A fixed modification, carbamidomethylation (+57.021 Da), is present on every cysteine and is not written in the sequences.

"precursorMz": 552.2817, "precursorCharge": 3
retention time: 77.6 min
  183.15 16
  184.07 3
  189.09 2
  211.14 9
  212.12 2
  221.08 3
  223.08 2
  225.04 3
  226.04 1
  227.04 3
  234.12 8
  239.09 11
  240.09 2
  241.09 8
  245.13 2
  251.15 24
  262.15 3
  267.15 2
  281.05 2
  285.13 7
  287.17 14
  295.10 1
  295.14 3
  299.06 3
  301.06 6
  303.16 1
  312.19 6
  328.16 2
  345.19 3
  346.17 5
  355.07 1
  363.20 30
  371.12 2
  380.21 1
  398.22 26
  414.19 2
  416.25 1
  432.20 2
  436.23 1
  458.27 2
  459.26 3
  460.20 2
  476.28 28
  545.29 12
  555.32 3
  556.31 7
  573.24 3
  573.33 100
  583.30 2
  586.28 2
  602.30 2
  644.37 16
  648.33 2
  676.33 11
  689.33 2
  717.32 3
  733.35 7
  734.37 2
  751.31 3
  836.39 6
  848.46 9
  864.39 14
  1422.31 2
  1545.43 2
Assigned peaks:
- 183.15: internal-PL-CO
- 189.09: internal-TS
- 211.14: internal-PL
- 245.13: y2-NH3
- 251.15: b2
- 262.15: y2
- 267.15: internal-FF-CO
- 285.13: internal-HF
- 287.17: y5^2
- 295.14: internal-FF
- 312.19: internal-PLT
- 345.19: y3-H2O
- 346.17: y3-NH3
- 363.20: y3
- 380.21: b3-H2O
- 398.22: b3
- 432.20: internal-HFF
- 458.27: y4-H2O
- 476.28: y4
- 545.29: b4
- 555.32: y5-H2O
- 556.31: y5-NH3
- 573.33: y5
- 644.37: y6
- 648.33: a5
- 676.33: b5
- 848.46: y8
- 864.39: b7
Candidate: LHFFMMGFAPLTSR - 0.99
Modifications: none | Theoretical neutral mass: 1653.8160 Da | Intensity explained: 77% | Bonds covered: 11 of 13 | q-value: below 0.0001 | Measured neutral mass: 1653.823 Da

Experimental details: The sample was obtained from Leishmania mexicana MHOM/GT/2001/U1103. Conditions of this sample: strain: MHOM/GT/2001/U1103 Cas9 T7; material: flagellar skeletons (axonemes) of promastigotes; genotype: parental (Cas9 T7); extract: detergent- and salt-insoluble flagellar skeleton fraction. enzyme=trypsin. Acquisition: HCD on Q Exactive.